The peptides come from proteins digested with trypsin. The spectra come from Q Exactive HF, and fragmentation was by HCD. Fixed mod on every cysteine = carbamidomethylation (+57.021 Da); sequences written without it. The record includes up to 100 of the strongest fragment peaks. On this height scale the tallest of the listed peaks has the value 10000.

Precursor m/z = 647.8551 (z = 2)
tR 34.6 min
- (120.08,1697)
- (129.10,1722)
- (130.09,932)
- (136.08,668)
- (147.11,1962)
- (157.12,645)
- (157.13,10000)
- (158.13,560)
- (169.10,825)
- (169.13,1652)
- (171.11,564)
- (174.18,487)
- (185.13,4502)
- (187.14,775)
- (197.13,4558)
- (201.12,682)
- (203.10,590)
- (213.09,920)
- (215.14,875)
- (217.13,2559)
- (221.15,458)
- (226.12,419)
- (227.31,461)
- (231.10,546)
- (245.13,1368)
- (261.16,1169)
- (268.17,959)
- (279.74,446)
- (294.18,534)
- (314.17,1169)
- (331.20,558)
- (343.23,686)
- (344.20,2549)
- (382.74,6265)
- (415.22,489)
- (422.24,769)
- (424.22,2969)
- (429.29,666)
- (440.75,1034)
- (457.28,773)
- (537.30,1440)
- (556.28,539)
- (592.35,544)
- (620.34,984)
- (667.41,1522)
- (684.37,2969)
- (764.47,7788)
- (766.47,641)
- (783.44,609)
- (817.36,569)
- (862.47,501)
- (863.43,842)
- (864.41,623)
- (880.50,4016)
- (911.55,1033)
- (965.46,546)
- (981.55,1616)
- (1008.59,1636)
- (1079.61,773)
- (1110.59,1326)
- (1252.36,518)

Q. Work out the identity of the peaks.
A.
ion	m/z
imm. F	120.08
y1-H2O	129.10
y1-NH3	130.09
imm. Y	136.08
y1	147.11
a2	157.13
a2 isotope	158.13
internal-PV-CO	169.13
b2	185.13
internal-PV	197.13
internal-ET-CO	203.10
internal-ET-H2O	213.09
internal-ET	231.10
y2	261.16
b3	314.17
internal-PVF	344.20
b4	415.22
y3	424.22
y7++	440.75
internal-PVFI	457.28
y4	537.30
internal-PVFIY	620.34
y5	684.37
y6	783.44
y7	880.50
y8	981.55
y9	1110.59

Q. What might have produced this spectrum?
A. AIETPVFIYNK (confidence 99%)

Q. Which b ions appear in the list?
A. b2, b3 and b4.

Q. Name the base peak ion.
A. For m/z 157.13, the assignment is a2: the first 2 residues (AI), charge 1+, minus CO.

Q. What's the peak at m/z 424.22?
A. Ion: y3. m/z: 424.22. Corresponds to the last 3 residues (YNK), charge 1+.

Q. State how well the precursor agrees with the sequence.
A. -1.0 ppm, based on a calculated m/z of 647.8557.